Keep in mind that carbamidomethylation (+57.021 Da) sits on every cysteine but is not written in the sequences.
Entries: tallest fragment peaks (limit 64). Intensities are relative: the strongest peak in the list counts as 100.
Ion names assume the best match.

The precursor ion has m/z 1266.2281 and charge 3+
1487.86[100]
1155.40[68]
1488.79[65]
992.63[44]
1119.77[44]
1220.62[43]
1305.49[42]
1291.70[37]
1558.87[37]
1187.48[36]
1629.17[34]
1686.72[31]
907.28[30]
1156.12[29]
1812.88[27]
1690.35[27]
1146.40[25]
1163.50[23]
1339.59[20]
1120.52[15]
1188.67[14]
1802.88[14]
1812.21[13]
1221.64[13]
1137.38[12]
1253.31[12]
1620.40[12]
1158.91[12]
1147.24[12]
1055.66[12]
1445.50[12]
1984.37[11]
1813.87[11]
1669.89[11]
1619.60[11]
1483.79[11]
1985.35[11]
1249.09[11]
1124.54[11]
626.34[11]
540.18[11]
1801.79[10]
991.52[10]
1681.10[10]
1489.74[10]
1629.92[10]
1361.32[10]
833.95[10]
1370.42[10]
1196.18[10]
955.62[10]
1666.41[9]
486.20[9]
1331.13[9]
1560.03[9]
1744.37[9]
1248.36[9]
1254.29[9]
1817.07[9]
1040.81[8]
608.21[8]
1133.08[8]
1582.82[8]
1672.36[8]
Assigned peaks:
  540.18 b(5)
  907.28 b(17) 2+
  955.62 b(18) 2+
  991.52 y(8)
  1055.66 b(20) 2+
  1119.77 y(9) or b(21) 2+
  1155.40 b(22) 2+
  1163.50 y(32) 3+
  1187.48 b(11)
  1188.67 b(11) isotope
  1220.62 y(10)
  1248.36 y(23)-H2O 2+
  1291.70 y(11)
  1305.49 y(24) 2+
  1339.59 b(26) 2+
  1361.32 y(25)-H2O 2+
  1370.42 y(25) 2+
  1483.79 b(14)
  1487.86 y(13)
  1488.79 y(13) isotope
  1558.87 y(14)
  1560.03 y(14) isotope
  1629.17 y(30) 2+
  1669.89 y(15)-H2O
  1686.72 y(31) 2+
  1690.35 b(32) 2+
  1744.37 y(32) 2+
  1801.79 y(33) 2+
  1802.88 b(34)-H2O 2+
  1812.21 b(34) 2+
  1812.88 b(17)
  1813.87 b(17) isotope
  1817.07 y(16)
Sequence: GHDDDSSSKEEPAKEEAPAEQ(deam)APVATQTEEVDENR
Posterior probability: 0.70
Also possible: none of these (0.30)

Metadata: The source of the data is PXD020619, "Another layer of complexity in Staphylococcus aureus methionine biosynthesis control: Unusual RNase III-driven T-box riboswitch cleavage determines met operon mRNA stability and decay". The sample comes from Staphylococcus aureus subsp. aureus str. Newman. Proteins were cut into peptides with trypsin. The technique used to fragment the peptides was CID. MS2 resolution: low (0.5 m/z tolerance).